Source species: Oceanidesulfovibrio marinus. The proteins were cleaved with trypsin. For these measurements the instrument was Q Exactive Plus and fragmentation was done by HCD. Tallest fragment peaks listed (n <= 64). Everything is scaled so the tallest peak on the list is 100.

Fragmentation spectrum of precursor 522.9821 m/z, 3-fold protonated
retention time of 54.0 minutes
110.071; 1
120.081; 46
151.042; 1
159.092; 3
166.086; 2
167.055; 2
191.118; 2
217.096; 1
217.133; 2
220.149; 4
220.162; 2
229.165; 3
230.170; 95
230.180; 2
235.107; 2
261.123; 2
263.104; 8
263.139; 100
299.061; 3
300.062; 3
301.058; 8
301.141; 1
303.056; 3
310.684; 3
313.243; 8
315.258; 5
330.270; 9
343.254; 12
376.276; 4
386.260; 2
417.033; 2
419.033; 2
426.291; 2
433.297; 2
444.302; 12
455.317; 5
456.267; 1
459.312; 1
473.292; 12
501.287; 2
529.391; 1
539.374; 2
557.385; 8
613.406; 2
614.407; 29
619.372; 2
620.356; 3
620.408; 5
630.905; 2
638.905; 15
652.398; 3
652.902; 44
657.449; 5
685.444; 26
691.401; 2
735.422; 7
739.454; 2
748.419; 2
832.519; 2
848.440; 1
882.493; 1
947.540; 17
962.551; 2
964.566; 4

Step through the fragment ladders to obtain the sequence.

The precursor ion at m/z 522.9821 carries charge 3+, so its neutral mass is 1565.924 Da.

Stepping through the y ions from the C-terminus, beginning from water plus a proton (19.018):
y1 166.086: +147.068 = F
y2 263.139: +97.053 = P
y4 735.422: +472.283 = a gap that may be D + K(+229.16) (this step gives no order)
y5 882.493: +147.071 = F
Final y -> MH+: 684.44 = unidentified residues

With a proton (1.007) as the starting point, the b ladder from the N-terminus reads:
b1 343.254: +342.247 = L/I with the terminal +229.16
b2 444.302: +101.048 = T
b3 557.385: +113.083 = L/I
b4 614.407: +57.022 = G
b5 685.444: +71.037 = A
b6 832.519: +147.075 = F
b7 947.540: +115.021 = D
What remains between the final b ion and the whole peptide (MH+, less water)? 601.38 = unidentified residues

The complement of y 263.139 lies 357.26 from b 947.540: K(+229.16)

The peptide matched here is [TMT6plex]-ITLGAFDK[TMT6plex]PF; its mass is calculated as 1565.922 Da. Caveat: nothing in these steps tells L from I.

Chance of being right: 99%
Identified fragments: y1 at 166.086, y2 at 263.139, y4 at 735.422, y5 at 882.493, b1 at 343.254, b2 at 444.302, b3 at 557.385, b4 at 614.407, b5 at 685.444, b6 at 832.519, b7 at 947.540, b8++ at 652.902, b2-H2O at 426.291, b3-H2O at 539.374, a1 at 315.258, a3 at 529.391, a5 at 657.449, FD-CO internal at 235.107, FD internal at 263.104, K[TMT6plex]P internal at 455.317, DK[TMT6plex] internal at 473.292, FDK[TMT6plex] internal at 620.356, AFDK[TMT6plex] internal at 691.401, imm. F at 120.081, cleaved tag at 230.170